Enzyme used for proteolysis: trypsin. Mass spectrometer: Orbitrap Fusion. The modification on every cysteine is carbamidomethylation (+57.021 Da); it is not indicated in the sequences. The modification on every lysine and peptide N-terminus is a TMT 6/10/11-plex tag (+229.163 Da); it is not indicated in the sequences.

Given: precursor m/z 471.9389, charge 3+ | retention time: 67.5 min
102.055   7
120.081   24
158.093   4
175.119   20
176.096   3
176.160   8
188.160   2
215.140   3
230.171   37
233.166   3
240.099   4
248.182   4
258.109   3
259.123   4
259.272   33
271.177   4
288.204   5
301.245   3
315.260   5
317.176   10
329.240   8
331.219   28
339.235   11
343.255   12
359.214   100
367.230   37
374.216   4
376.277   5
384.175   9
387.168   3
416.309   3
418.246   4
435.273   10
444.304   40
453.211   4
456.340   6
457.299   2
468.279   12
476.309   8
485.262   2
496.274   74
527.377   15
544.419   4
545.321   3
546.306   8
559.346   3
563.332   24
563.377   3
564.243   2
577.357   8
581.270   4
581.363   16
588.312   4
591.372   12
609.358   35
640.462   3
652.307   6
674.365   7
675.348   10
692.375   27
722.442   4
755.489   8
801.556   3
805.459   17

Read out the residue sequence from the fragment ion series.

The uncharged mass of the precursor at m/z 471.9389 (3+) is 1412.795 Da.

y ions: C-terminus first, starting mass water plus a proton (19.018):
y1 175.119: +156.101 = R
y2 288.204: +113.085 = L/I
y3 435.273: +147.069 = F
y4 563.332: +128.059 = Q
y5 692.375: +129.043 = E
y6 805.459: +113.084 = L/I
Interval from the last y ion to the full peptide (MH+): 608.34 = an open gap

b ladder from the N-terminus, baseline proton = 1.007:
b1 367.230: +366.223 = H with the terminal +229.16
b2 496.274: +129.044 = E
b3 609.358: +113.084 = L/I
b4 722.442: +113.084 = L/I

Match = HELLEQFLR, mass (calc.) = 1412.798 Da. The ladders do not distinguish L from I.

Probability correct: 99%
Ions assigned:
mz,ion
102.055,E immonium
120.081,F immonium
158.093,y1-17
175.119,y1
230.171,intact tag
240.099,internal EQ-18
258.109,internal EQ
271.177,y2-17
288.204,y2
339.235,a1
367.230,b1
418.246,y3-17
435.273,y3
468.279,a2
485.262,internal ELLE
496.274,b2
545.321,y4-18
546.306,y4-17
563.332,y4
581.363,a3
609.358,b3
674.365,y5-18
675.348,y5-17
692.375,y5
722.442,b4
805.459,y6